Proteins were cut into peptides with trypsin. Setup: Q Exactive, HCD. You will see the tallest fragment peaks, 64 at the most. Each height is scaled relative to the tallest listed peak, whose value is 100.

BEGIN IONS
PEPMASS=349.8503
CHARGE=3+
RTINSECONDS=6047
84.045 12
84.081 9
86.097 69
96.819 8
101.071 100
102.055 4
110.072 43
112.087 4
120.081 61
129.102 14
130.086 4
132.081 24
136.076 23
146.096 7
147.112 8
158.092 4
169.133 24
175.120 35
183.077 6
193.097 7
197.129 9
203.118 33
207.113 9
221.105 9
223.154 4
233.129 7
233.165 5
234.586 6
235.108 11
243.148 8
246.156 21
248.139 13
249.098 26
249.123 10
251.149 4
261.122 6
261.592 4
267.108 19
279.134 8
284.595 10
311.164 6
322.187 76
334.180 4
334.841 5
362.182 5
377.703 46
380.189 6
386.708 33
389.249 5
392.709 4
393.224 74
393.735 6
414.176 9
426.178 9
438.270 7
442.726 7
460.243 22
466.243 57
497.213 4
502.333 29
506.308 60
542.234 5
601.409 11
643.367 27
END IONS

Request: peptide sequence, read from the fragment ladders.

Since the precursor at m/z 349.8503 has charge 3+, its neutral mass is 1046.529 Da.

y series, read from the C-terminus, beginning at water plus a proton (19.018):
y1 175.120: +156.102 = R
y2 246.156: +71.036 = A
y3 393.224: +147.068 = F
y4 506.308: +113.084 = L/I
y5 643.367: +137.059 = H
What is left from the last y ion to MH+: 404.17 = unidentified residues

That gives [404.17 Da]HLFAR; these steps do not settle the rest. Any L could be I.

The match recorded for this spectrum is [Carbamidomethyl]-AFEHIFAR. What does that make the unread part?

404.17: [Carbamidomethyl]-AFE, 404.170 by calculation
Whole peptide: calculated 1046.530 Da, measured 1046.529.

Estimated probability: 85%
Fragment annotation: 84.045 (imm. E-H2O), 86.097 (imm. L/I), 101.071 (a1), 102.055 (imm. E), 110.072 (imm. H), 112.087 (imm. R-NH3), 120.081 (imm. F), 158.092 (y1-NH3), 175.120 (y1), 223.154 (internal HI-CO), 246.156 (y2), 248.139 (a2), 249.098 (internal EH-H2O), 251.149 (internal HI), 267.108 (internal EH), 322.187 (y5²⁺), 377.703 (y6-H2O²⁺), 386.708 (y6²⁺), 393.224 (y3), 414.176 (internal FEH), 460.243 (y7²⁺), 506.308 (y4), 542.234 (b4), 643.367 (y5)